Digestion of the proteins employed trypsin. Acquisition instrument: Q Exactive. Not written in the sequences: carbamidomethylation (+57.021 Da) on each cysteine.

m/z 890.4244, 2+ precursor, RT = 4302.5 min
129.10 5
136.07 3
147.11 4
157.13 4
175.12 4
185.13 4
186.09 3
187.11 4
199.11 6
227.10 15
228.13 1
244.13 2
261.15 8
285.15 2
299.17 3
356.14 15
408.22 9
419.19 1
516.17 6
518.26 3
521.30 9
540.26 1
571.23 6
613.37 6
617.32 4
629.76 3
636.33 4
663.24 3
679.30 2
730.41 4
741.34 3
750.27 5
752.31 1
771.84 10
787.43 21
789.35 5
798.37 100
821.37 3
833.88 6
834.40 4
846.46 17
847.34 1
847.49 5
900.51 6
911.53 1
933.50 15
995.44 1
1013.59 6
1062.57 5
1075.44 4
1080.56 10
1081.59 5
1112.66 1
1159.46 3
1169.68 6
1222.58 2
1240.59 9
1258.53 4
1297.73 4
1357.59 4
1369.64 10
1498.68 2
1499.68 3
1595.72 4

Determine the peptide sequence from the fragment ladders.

A neutral mass of 1778.834 Da follows from the precursor at m/z 890.4244 with charge 2+.

y ladder, starting at 19.018 for water plus a proton, read from the C-terminus:
y1 147.11: +128.09 = K
y2 261.15: +114.04 = N
y3 408.22: +147.07 = F
y4 521.30: +113.08 = L/I
y5 636.33: +115.03 = D
y7 846.46: +210.13 = possibly L/I + P (order not shown)
y8 933.50: +87.04 = S
y9 1080.56: +147.06 = F
y10 1240.59: +160.03 = C(+57.02)
y11 1369.64: +129.05 = E
y12 1498.68: +129.04 = E
y13 1595.72: +97.04 = P
The last y ion falls 184.12 short of MH+, which corresponds to possibly A + L/I (order not shown)

Beginning at a proton (1.007), read the b ions from the N-terminus:
b2 185.13: +184.12 = possibly A + L/I (order not shown)
b ion 540.26: +355.13 = a stretch of undetermined residues

So far the sequence reads [184.12]PEECFS[210.13]DLFNK, with masses in place of the unread parts. Read L as L or I.

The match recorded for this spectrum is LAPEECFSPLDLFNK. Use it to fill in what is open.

Gap 184.12 -> LA (184.121)
Gap 210.13 -> PL (210.137)
Whole peptide: calculated 1778.855 Da, measured 1778.834.

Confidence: 99%
Fragment ions: 129.10 -> y1-H2O, 147.11 -> y1, 157.13 -> a2, 185.13 -> b2, 199.11 -> internal PE-CO, 227.10 -> internal PE, 244.13 -> y2-NH3, 261.15 -> y2, 356.14 -> internal PEE, 408.22 -> y3, 516.17 -> internal PEEC, 521.30 -> y4, 540.26 -> b5, 636.33 -> y5, 663.24 -> internal PEECF, 741.34 -> y12-NH3++, 750.27 -> internal PEECFS, 798.37 -> y13++, 833.88 -> y14++, 846.46 -> y7, 933.50 -> y8, 1080.56 -> y9, 1222.58 -> y10-H2O, 1240.59 -> y10, 1369.64 -> y11, 1498.68 -> y12, 1499.68 -> y12 13C, 1595.72 -> y13